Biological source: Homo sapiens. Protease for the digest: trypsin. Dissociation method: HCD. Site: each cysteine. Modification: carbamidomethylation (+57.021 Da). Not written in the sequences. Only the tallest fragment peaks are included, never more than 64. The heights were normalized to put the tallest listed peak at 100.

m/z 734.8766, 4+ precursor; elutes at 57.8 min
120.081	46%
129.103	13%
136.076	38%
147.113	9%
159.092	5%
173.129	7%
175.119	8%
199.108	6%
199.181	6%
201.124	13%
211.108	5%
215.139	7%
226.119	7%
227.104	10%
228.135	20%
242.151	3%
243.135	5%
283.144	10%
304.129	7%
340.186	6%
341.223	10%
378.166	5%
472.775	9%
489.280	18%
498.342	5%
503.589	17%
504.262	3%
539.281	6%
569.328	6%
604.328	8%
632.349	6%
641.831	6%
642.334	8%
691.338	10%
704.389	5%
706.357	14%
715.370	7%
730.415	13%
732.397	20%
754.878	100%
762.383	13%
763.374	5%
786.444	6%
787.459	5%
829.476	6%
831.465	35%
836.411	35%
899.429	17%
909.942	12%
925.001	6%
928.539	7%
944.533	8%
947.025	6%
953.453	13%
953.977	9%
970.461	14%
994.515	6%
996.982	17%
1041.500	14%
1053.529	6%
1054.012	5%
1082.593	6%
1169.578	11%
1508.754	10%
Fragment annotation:
m/z 175.119: y1 +R
m/z 489.280: y4 +SVQ
m/z 691.338: y6 +SD
m/z 762.383: y7 +A
m/z 899.429: y8 +H
m/z 970.461: y9 +A
m/z 1041.500: y10 +A
m/z 1169.578: y11 +Q
m/z 641.831: y12++ +I
m/z 706.357: y13++ +E
m/z 1508.754: y14 +P
m/z 754.878: y14++
m/z 503.589: y14+++
m/z 836.411: y15++ +Y
m/z 909.942: y16++ +F
m/z 953.453: y17++ +S
m/z 996.982: y18++ +S
m/z 1053.529: y19++ +I
m/z 228.135: b2 +VQ
m/z 341.223: b3 +L
m/z 569.328: b5 +LD
m/z 732.397: b6 +Y
m/z 831.465: b7 +V
m/z 944.533: b8 +I
m/z 211.108: b2-NH3
m/z 715.370: b6-NH3
m/z 173.129: int IS-CO
m/z 199.108: int PE-CO
m/z 201.124: int IS
m/z 215.139: int EI-CO
m/z 227.104: int PE
m/z 242.151: int QL
m/z 243.135: int EI
m/z 340.186: int PEI
m/z 378.166: int DYV
m/z 539.281: int PEIQA
m/z 120.081: immonium F
m/z 136.076: immonium Y
m/z 642.334: y12++ 13C
Top candidate: VQLLDYVISSFYPEIQAAHASDSVQR
Conf.: 99%
Elemental formula: C132H202N34O42
Error: +1.9 ppm
Share of listed intensity explained: 78%
Cleavages seen: 20 of 25
Taxon: Homo sapiens
Observed mass: 2935.477 Da